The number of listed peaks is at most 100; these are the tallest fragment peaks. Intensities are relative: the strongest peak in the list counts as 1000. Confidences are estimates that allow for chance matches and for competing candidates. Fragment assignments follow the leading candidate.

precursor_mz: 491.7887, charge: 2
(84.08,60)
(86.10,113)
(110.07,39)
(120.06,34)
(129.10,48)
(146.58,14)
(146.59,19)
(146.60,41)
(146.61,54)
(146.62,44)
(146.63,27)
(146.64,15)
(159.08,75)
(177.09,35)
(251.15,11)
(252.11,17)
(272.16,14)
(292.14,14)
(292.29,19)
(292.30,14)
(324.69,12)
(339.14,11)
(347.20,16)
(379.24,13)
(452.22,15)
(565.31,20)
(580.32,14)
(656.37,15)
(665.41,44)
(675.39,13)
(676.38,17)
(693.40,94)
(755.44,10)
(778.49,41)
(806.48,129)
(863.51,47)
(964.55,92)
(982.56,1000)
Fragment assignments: y1 +T 120.06, y2 +G 177.09, b3 +KLH 379.24, b5 +NS 580.32, b6 +L 693.40, b6²⁺ 347.20, b7 +I 806.48, b8 +G 863.51, y2-H2O 159.08, y3-H2O 272.16, b6-H2O 675.39, b6-NH3 676.38, a6 665.41, a7 778.49, precursor 982.56, internal-HNS 339.14, internal-LHNS 452.22, imm. L/I 86.10, imm. H 110.07
Putative peptide: KLHNSLIGT
Match confidence: almost certain, 99%
Competing matches: none
Theoretical neutral mass: 981.5607 Da
Bond coverage: 5 of 8
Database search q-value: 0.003
Measured neutral mass: 981.563 Da
Residues whose order the peaks leave open: K1-H3, N4-S5

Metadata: The sample originates from Homo sapiens. The sample: run type: fraction series; strain: SK-N-MC expressing HLA-A*02:01; material: cells; health: Ewing sarcoma; treatment: untreated; extract: HLA class I peptides (bb7.2 immunoprecipitation); fraction: 5. No digest: the peptides were measured without adding a protease. Spectra were acquired on Orbitrap Fusion.